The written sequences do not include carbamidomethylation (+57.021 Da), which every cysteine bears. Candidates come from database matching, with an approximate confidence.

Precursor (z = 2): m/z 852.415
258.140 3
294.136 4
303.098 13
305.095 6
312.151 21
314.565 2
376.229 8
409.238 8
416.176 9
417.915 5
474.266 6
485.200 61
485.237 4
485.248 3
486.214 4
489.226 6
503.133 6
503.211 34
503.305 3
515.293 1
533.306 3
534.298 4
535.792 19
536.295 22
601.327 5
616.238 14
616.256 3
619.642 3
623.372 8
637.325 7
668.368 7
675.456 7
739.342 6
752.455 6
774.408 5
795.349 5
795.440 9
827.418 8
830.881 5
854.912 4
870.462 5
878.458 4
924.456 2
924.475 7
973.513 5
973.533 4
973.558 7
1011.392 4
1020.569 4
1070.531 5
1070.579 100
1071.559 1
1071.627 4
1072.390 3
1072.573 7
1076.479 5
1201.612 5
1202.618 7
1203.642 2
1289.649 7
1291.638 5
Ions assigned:
  973.53 y8
  1070.58 y9
  535.79 y9^2
  1201.61 y10
  303.10 b2
  416.18 b3
  503.21 b4
  258.14 y2-18
  485.20 b4-18
  616.24 b5-18
  533.31 internal-PPPQI
  601.33 internal-PQIYV
  536.30 y9^2 13C
  1202.62 y10 13C
Peptide matches:
1. [Acetyl]-MEISMPPPQIYVEK - 0.90
Modified residues: acetylation on the N-terminus
Calculated monoisotopic mass: 1702.8310 Da
Intensity explained: 55%
Cleavages seen: 5 of 13

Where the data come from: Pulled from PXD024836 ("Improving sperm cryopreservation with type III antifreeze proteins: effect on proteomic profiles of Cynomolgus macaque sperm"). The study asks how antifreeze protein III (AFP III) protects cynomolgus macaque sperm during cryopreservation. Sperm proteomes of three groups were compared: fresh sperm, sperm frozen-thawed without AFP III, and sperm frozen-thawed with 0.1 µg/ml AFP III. Conditions of this sample: organism: Macaca fascicularis; material: sperm. Protease: trypsin. Spectrometer: timsTOF Pro.